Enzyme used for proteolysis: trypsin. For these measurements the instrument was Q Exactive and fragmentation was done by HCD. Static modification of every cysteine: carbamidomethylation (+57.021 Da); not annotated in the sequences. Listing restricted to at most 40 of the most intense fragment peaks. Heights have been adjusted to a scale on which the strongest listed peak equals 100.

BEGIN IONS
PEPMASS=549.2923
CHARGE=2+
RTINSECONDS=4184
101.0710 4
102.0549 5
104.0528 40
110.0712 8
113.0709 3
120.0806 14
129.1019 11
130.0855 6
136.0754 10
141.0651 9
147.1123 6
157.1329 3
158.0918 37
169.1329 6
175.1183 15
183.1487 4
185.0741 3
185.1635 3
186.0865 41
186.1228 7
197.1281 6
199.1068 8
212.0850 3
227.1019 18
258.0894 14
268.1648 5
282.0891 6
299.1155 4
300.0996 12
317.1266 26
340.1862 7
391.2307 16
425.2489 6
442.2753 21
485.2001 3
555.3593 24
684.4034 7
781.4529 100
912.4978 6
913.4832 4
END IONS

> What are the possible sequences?
NAMPELPVAR, near certain, 99%

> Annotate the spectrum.
102.0549 [imm(E)]; 104.0528 [imm(M)]; 158.0918 [a2]; 169.1329 [internal PV-CO]; 175.1183 [y1]; 186.0865 [b2]; 197.1281 [internal PV]; 199.1068 [internal PE-CO]; 227.1019 [internal PE]; 268.1648 [internal PVA]; 299.1155 [b3-H2O]; 300.0996 [b3-NH3]; 317.1266 [b3]; 340.1862 [internal PEL]; 391.2307 [y7^2]; 425.2489 [y4-NH3]; 442.2753 [y4]; 555.3593 [y5]; 684.4034 [y6]; 781.4529 [y7]; 912.4978 [y8]